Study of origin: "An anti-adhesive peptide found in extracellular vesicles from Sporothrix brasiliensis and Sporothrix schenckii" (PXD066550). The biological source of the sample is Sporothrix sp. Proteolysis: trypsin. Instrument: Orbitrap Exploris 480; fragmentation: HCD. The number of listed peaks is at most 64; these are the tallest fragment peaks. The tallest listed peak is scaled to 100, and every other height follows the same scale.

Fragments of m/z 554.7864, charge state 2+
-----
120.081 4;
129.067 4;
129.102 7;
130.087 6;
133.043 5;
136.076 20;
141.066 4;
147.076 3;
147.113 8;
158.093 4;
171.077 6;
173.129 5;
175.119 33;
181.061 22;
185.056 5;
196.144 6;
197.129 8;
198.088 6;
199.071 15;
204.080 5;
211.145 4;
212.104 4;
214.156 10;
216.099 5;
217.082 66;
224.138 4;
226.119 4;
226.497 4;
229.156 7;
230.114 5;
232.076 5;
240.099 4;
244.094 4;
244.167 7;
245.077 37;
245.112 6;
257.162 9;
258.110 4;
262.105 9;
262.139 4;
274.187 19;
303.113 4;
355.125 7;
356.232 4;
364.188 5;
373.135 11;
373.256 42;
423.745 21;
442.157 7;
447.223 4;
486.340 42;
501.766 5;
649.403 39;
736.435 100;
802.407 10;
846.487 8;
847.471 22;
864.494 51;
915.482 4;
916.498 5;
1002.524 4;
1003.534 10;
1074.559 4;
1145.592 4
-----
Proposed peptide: DEQSYIVVR, 99%
Calculated monoisotopic mass: 1107.5560 Da
Matched intensity: 71%
Cleavages seen: 7 of 8
Measured neutral mass: 1107.558 Da
Ion assignments:
m/z 175.119: y1+
m/z 274.187: y2+
m/z 373.256: y3+
m/z 486.340: y4+
m/z 649.403: y5+
m/z 736.435: y6+
m/z 864.494: y7+
m/z 245.077: b2+
m/z 373.135: b3+
m/z 158.093: y1-NH3+
m/z 257.162: y2-NH3+
m/z 356.232: y3-NH3+
m/z 846.487: y7-H2O+
m/z 847.471: y7-NH3+
m/z 423.745: y7-H2O++
m/z 355.125: b3-H2O+
m/z 442.157: b4-H2O+
m/z 217.082: a2+
m/z 198.088: internal-QS-H2O
m/z 216.099: internal-QS
m/z 230.114: internal-EQ-CO
m/z 240.099: internal-EQ-H2O
m/z 258.110: internal-EQ
m/z 364.188: internal-SYI
m/z 136.076: imm(Y)